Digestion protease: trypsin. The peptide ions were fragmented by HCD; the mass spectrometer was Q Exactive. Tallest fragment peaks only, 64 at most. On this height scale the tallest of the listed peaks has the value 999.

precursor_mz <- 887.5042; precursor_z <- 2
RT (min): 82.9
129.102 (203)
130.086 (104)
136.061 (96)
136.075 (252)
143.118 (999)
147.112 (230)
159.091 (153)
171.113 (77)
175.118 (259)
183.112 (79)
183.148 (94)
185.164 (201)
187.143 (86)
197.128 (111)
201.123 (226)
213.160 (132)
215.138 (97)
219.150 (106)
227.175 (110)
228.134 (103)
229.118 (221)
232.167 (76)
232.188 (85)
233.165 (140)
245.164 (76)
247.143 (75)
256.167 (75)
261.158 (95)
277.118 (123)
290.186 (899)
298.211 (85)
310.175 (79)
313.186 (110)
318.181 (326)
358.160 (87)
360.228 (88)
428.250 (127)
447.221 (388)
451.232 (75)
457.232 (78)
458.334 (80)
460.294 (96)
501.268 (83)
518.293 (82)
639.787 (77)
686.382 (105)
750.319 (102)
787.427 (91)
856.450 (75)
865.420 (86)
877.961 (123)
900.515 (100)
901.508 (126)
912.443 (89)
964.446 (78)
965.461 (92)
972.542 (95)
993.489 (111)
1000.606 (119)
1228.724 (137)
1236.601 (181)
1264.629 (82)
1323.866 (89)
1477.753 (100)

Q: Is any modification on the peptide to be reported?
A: Yes, carbamidomethylation on the N-terminus.

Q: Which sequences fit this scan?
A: [Carbamidomethyl]-LFEVEVEVVNTLVVK, probability 90%

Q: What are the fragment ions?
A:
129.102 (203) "y1-H2O"
130.086 (104) "y1-NH3"
136.061 (96) "?"
136.075 (252) "?"
143.118 (999) "a1"
147.112 (230) "y1"
159.091 (153) "?"
171.113 (77) "b1"
175.118 (259) "?"
183.112 (79) "?"
183.148 (94) "?"
185.164 (201) "?"
187.143 (86) "?"
197.128 (111) "?"
201.123 (226) "?"
213.160 (132) "?"
215.138 (97) "?"
219.150 (106) "?"
227.175 (110) "?"
228.134 (103) "?"
229.118 (221) "?"
232.167 (76) "?"
232.188 (85) "?"
233.165 (140) "?"
245.164 (76) "?"
247.143 (75) "?"
256.167 (75) "?"
261.158 (95) "?"
277.118 (123) "?"
290.186 (899) "a2"
298.211 (85) "?"
310.175 (79) "?"
313.186 (110) "internal-VVN"
318.181 (326) "b2"
358.160 (87) "internal-EVE"
360.228 (88) "?"
428.250 (127) "internal-VNTL"
447.221 (388) "b3"
451.232 (75) "?"
457.232 (78) "internal-EVEV"
458.334 (80) "y4"
460.294 (96) "?"
501.268 (83) "?"
518.293 (82) "?"
639.787 (77) "?"
686.382 (105) "?"
750.319 (102) "?"
787.427 (91) "?"
856.450 (75) "?"
865.420 (86) "?"
877.961 (123) "?"
900.515 (100) "?"
901.508 (126) "?"
912.443 (89) "?"
964.446 (78) "?"
965.461 (92) "?"
972.542 (95) "?"
993.489 (111) "?"
1000.606 (119) "y9"
1228.724 (137) "y11"
1236.601 (181) "?"
1264.629 (82) "?"
1323.866 (89) "?"
1477.753 (100) "?"

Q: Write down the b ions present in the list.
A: b1, b2 and b3.

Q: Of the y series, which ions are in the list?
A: y1, y4, y9 and y11.

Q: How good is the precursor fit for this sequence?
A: The theoretical m/z is 887.5035, which gives an error of +0.8 ppm.